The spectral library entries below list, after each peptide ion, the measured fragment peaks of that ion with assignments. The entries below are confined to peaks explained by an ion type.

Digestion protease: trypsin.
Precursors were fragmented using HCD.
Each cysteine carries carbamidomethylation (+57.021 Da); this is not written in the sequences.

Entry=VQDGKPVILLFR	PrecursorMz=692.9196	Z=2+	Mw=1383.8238
m/z (Th) | RelativeIntensity [%] | label
120.08 | 7 | F immonium
175.12 | 12 | y1
186.12 | 9 | internal GK
197.13 | 2 | internal PV
200.14 | 2 | a2
211.11 | 7 | b2-NH3
228.13 | 19 | b2
244.09 | 6 | internal QD
301.11 | 2 | internal QDG
301.15 | 5 | internal DGK
310.21 | 2 | internal PVI
343.16 | 6 | b3
400.18 | 2 | b4
548.36 | 3 | y4
634.87 | 3 | y11-NH3(2+)
661.44 | 3 | y5
760.51 | 3 | y6
857.56 | 100 | y7
985.66 | 2 | y8
1042.68 | 12 | y9
1157.71 | 26 | y10
//
ID confidence: 0.99